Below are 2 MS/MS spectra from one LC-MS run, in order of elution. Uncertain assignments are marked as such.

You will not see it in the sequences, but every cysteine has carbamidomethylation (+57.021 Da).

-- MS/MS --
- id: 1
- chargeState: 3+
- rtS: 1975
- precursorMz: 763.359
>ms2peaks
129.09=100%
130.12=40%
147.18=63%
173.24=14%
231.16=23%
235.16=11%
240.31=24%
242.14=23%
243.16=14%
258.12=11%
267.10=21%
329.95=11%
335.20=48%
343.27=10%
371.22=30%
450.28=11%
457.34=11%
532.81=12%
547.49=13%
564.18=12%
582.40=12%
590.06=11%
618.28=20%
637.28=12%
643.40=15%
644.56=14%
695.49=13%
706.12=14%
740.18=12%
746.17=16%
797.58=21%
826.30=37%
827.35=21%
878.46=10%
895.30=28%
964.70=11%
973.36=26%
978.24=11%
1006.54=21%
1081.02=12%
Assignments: none made
Suggested sequence: not identified

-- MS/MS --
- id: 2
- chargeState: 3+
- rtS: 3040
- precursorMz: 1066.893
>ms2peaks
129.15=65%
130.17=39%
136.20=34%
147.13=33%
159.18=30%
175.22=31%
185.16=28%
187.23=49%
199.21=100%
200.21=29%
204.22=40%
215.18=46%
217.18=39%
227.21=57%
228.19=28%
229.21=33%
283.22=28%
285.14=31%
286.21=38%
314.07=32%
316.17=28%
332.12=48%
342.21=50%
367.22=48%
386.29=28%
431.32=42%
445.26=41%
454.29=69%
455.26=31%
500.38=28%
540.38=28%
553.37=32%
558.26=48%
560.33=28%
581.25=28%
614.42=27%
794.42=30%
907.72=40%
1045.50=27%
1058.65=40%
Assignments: none made
Suggested sequence: unknown

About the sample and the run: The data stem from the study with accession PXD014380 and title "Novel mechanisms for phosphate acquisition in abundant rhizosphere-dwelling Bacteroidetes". This sample is of Flavobacterium sp. 316 origin. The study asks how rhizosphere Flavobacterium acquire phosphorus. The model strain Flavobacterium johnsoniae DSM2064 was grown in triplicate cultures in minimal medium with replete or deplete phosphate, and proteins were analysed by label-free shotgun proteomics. Sample conditions: strain: DSM2064 (UW101); treatment: phosphate deplete; dose: 50 µM KH2PO4; medium: Minimal A medium with glucose. For digestion, trypsin was used. MS instrument: Orbitrap Fusion ETD. Fragment masses are of low resolution, good to about 0.5 m/z.